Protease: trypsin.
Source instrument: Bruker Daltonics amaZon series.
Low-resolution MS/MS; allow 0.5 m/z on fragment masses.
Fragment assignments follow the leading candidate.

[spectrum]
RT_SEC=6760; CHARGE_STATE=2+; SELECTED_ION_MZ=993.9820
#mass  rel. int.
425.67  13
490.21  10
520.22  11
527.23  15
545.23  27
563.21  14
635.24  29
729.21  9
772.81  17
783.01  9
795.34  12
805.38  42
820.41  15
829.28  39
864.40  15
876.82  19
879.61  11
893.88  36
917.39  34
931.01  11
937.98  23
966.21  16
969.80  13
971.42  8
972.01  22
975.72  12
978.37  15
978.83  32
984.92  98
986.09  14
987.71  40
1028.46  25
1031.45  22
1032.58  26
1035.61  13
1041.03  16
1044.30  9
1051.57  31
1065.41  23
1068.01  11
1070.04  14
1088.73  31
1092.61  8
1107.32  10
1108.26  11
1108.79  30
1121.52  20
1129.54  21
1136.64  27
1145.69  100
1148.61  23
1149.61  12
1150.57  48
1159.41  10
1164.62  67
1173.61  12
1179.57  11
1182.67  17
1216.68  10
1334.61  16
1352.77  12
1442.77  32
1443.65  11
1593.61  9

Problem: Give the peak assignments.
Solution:
520.22: y4
635.24: y5 +D
805.38: y7 +GL
1031.45: y9 +LI
1088.73: y10 +G
1145.69: y11 +G
1216.68: y12 +A
1442.77: y14 +PE
829.28: y16^2+ +NT
893.88: y17^2+ +E
545.23: b5
1182.67: b12
1352.77: b14 +GL
527.23: b5-H2O
1051.57: b11-H2O
1164.62: b12-H2O
1334.61: b14-H2O
984.92: p-H2O^2+
1443.65: y14 iso1

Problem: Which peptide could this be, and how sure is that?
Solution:
1) SLENTPEAGGLIGLDEESR - very strong

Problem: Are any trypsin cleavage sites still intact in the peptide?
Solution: Count: 0.